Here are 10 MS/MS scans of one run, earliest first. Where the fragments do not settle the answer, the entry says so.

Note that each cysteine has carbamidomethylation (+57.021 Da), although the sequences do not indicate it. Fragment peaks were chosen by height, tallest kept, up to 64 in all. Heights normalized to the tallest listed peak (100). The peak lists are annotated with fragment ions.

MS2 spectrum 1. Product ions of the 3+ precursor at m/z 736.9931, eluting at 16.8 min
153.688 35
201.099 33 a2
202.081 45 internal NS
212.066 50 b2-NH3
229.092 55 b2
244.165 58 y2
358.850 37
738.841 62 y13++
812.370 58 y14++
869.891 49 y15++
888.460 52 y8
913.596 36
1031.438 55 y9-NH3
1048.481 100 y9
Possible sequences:
1. NNNQDFNSNICSSNKNNPK, 0.90
Elemental formula: C87H137N31O35S | Mass error: -1.8 ppm | Explained intensity: 85% | Backbone bonds with an ion: 7 of 18 | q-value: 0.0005 | Neutral mass: 2207.957 Da

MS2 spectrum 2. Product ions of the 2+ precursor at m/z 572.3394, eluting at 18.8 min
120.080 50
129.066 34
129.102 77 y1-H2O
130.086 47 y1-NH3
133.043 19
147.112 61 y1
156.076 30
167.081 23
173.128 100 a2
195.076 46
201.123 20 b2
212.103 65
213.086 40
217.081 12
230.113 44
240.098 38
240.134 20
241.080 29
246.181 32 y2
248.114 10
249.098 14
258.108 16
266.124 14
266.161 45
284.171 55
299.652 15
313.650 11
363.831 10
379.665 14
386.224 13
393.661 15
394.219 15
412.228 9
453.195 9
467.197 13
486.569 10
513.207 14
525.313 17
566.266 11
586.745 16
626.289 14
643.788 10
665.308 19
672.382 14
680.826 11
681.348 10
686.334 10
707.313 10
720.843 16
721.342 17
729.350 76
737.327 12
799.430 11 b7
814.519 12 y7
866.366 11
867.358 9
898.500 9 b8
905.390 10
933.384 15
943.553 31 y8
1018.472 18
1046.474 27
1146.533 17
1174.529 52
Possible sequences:
1. SIEKNNIVVK, 0.99
Elemental formula: C50H90N14O16 | Mass error: -1.5 ppm | Explained intensity: 25% | Backbone bonds with an ion: 5 of 9 | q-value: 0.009 | Neutral mass: 1142.664 Da

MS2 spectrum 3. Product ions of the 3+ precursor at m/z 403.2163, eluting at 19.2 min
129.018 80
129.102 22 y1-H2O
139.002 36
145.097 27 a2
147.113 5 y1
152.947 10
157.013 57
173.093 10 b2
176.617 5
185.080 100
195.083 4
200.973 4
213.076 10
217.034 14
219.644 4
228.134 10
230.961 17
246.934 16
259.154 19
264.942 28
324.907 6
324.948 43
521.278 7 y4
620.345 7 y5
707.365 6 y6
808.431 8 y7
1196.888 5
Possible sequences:
1. TALNTSVDMKK, 0.90
Elemental formula: C50H90N14O18S | Mass error: -0.6 ppm | Explained intensity: 16% | Backbone bonds with an ion: 6 of 10 | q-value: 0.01 | Neutral mass: 1206.627 Da

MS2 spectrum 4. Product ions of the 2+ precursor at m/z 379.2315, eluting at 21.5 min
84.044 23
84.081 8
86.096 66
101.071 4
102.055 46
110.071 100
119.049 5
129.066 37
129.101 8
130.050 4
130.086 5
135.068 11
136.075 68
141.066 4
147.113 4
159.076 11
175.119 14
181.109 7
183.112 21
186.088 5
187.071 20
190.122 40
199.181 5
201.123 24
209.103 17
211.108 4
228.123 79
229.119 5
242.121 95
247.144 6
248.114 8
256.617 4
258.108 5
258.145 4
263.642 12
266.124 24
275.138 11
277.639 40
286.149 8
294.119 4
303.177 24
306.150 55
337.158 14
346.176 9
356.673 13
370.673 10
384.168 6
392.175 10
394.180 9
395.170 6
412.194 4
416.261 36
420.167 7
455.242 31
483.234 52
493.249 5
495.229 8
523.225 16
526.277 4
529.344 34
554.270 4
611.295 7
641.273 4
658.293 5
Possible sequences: not identified
Neutral mass: 756.448 Da

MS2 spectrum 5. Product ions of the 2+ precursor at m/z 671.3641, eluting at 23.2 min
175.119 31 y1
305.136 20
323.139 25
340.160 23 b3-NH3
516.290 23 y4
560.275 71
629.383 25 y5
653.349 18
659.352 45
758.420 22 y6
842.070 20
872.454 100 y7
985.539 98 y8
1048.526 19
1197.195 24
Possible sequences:
1. NNKLNELNNLR, 0.99
Elemental formula: C55H96N20O19 | Mass error: -1.8 ppm | Explained intensity: 57% | Backbone bonds with an ion: 6 of 10 | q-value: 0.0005 | Neutral mass: 1340.714 Da

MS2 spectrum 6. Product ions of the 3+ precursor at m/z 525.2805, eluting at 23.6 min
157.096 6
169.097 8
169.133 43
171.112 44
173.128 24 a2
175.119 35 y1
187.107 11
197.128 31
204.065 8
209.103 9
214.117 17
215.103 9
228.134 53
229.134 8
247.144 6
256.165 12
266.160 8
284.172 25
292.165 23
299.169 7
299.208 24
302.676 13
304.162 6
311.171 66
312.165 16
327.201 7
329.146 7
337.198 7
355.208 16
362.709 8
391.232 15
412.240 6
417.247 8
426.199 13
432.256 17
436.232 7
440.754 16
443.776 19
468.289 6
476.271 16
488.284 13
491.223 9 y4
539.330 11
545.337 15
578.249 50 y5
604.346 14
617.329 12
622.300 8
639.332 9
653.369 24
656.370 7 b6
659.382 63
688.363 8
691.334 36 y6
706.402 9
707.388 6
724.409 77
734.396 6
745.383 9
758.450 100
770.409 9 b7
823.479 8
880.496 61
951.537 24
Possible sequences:
1. SLKVNNNLISSNDR, 0.90
Elemental formula: C64H112N22O24 | Mass error: -1.5 ppm | Explained intensity: 13% | Backbone bonds with an ion: 6 of 13 | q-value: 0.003 | Neutral mass: 1572.820 Da
Looks chimeric with: YKVNLSVAR (2+, m/z 525.31): 292.17: b2 | 391.23: b3 | 432.26: y4 | 545.34: y5 | 659.38: y6 | 758.45: y7

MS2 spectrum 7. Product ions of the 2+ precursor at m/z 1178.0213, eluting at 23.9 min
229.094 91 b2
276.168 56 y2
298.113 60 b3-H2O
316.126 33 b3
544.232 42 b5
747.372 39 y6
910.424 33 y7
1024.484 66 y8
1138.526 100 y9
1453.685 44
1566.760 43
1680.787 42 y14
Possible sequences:
1. NNSIDMNNSNINNYTNQQTR, 0.90
Elemental formula: C92H147N33O38S | Mass error: -1.1 ppm | Explained intensity: 87% | Backbone bonds with an ion: 9 of 19 | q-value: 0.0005 | Neutral mass: 2354.028 Da

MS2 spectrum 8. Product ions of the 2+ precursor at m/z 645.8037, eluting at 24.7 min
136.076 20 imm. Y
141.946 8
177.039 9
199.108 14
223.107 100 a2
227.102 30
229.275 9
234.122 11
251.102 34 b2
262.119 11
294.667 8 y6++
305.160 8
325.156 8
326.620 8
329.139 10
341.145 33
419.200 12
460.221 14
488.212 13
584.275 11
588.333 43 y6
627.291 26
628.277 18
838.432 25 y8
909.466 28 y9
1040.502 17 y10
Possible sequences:
1. SYMASYPSSGIK, 0.90
Elemental formula: C57H87N13O19S | Mass error: -2.6 ppm | Explained intensity: 52% | Backbone bonds with an ion: 4 of 11 | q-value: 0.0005 | Neutral mass: 1289.593 Da

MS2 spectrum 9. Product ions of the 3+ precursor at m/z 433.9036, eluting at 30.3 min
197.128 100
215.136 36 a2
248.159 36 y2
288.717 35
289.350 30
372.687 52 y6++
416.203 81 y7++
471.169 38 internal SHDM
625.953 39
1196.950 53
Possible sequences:
1. ELLLSHDMITK, 0.90
Elemental formula: C57H98N14O18S | Mass error: -1.1 ppm | Explained intensity: 49% | Backbone bonds with an ion: 3 of 10 | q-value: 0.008 | Neutral mass: 1298.689 Da

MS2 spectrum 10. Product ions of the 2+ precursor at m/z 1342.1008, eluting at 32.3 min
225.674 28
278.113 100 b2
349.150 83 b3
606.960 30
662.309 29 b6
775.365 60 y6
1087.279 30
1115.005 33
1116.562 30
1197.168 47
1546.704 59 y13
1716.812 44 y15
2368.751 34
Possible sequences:
1. NYALEASSMGLSNNDNNISSQYYK, 0.90
Elemental formula: C113H171N31O43S | Mass error: +0.1 ppm | Explained intensity: 62% | Backbone bonds with an ion: 6 of 23 | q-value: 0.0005 | Neutral mass: 2682.187 Da

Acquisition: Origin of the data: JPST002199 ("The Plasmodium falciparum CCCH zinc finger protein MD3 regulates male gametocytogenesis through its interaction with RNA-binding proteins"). The study asks how the CCCH zinc finger protein MD3 controls male gametocyte development in Plasmodium falciparum. Proximity labelling (BioID) of MD3 in gametocytes, followed by mass spectrometry of the biotinylated proteins, was used to map its interaction network. Experimental condition: organism: Plasmodium falciparum. Peptides were generated by digestion with trypsin. Note that fragmentation was by HCD.